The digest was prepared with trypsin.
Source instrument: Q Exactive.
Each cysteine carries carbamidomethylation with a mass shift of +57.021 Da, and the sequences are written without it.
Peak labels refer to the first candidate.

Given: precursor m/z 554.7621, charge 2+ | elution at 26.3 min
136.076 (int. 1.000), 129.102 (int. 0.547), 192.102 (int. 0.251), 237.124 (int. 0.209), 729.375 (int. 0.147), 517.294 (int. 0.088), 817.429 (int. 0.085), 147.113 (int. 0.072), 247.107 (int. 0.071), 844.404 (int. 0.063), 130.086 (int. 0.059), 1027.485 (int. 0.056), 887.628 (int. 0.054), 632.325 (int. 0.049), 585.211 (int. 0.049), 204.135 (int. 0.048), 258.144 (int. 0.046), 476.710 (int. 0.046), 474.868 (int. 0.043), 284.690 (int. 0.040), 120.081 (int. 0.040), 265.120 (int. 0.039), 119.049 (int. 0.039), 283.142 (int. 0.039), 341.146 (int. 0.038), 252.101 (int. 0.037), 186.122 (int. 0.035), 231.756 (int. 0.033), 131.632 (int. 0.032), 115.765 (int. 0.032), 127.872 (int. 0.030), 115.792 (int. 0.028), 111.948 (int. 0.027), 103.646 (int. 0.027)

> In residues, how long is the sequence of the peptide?
10 amino acid residues.

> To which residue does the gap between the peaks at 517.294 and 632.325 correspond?
Gap 115.031: aspartate (D), residue mass 115.027.

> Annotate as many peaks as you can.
{"129.102": "y1-H2O", "130.086": "y1-NH3", "136.076": "Imm-Y", "147.113": "y1", "237.124": "a2", "247.107": "b2-H2O", "265.120": "b2", "341.146": "int. PDGA", "517.294": "y5", "632.325": "y6", "729.375": "y7", "844.404": "y8"}

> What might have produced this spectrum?
  YTDPDGAELK | 0.99

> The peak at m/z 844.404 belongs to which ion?
The ion y8 gives the peak at m/z 844.404; it corresponds to the last 8 residues (DPDGAELK), charge 1+.

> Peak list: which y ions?
y1, y5, y6, y7 and y8.

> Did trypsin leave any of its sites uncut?
Count: 0.

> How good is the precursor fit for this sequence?
That is an error of +1.1 ppm, since the calculated m/z is 554.7615.